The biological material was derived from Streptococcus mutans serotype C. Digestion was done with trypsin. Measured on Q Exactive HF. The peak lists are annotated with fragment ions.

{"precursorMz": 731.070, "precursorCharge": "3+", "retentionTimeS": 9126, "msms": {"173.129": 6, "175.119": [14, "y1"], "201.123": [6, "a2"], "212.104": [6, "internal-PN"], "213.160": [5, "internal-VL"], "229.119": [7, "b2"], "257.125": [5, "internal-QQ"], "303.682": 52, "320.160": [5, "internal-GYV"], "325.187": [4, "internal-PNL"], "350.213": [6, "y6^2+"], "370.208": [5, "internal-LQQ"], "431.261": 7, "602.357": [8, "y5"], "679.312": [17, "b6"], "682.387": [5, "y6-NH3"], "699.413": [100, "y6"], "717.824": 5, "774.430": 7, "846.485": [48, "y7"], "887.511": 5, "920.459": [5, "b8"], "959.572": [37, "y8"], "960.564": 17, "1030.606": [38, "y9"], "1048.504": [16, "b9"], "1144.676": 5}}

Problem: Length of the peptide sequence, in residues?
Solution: 19 residues.

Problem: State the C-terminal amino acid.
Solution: The residue is arginine (R).

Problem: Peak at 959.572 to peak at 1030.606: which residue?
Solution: Delta = 71.034; match: alanine (A) (residue mass 71.037).

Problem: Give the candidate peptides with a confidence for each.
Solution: LDMGYVLQQIALFPNLTVR (0.99)

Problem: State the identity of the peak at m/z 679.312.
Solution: m/z 679.312: b6, the first 6 residues (LDMGYV), charge 1+.

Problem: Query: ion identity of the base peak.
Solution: At m/z 699.413: y6, corresponding to the last 6 residues (PNLTVR), charge 1+.